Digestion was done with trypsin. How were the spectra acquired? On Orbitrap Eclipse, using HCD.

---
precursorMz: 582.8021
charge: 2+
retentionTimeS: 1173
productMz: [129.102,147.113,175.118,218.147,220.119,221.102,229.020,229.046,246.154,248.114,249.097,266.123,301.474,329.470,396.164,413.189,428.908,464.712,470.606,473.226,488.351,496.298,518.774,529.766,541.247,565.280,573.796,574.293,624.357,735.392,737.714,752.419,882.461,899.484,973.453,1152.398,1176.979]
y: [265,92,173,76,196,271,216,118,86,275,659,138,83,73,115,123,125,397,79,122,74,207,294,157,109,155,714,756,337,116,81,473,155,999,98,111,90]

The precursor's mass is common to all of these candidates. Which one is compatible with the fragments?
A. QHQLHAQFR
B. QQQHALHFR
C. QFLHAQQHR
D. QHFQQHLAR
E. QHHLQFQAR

QHFQQHLAR (D). Compare the matched b and y ions: 4 for A, 2 for B, 2 for C, 10 for D and 5 for E.

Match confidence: 0.99
Peak annotations: y1+ 175.118; y2+ 246.154; b2-H2O+ 248.114; b2-NH3+ 249.097; b2+ 266.123; b3-NH3+ 396.164; b3+ 413.189; y4+ 496.298; y8++ 518.774; b4+ 541.247; parent-H2O++ 573.796; parent-NH3++ 574.293; y5+ 624.357; y6-NH3+ 735.392; y6+ 752.419; y7-NH3+ 882.461; y7+ 899.484; b8-NH3+ 973.453